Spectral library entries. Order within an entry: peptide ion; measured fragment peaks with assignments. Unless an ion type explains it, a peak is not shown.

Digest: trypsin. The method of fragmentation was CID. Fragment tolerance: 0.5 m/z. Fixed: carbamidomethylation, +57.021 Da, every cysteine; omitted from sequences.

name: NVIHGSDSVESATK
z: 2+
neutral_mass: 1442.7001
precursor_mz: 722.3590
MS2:
214.1 3 (b2)
327.1 12 (b3)
406.1 13 (y4)
436.1 6 (a4)
447.1 3 (b4-NH3)
464.1 21 (b4)
465.1 7 (b4 M+1)
521.1 5 (b5)
535.1 5 (y5)
550.3 13 (y11-H2O^2+)
559.3 100 (y11^2+)
598.7 7 (b12^2+)
615.8 87 (y12^2+)
665.2 5 (y13^2+)
705.2 14 (b7-H2O)
713.4 20 (prec-H2O^2+)
714.2 26 (prec-NH3^2+)
836.1 4 (y8)
923.2 10 (y9)
924.2 6 (y9 M+1)
980.2 60 (y10)
981.1 40 (y10 M+1)
1038.2 8 (b10)
1039.2 6 (b10 M+1)
1117.2 40 (y11)
1118.2 24 (y11 M+1)
1230.2 7 (y12)
1231.2 5 (y12 M+1)
Confidence: 99%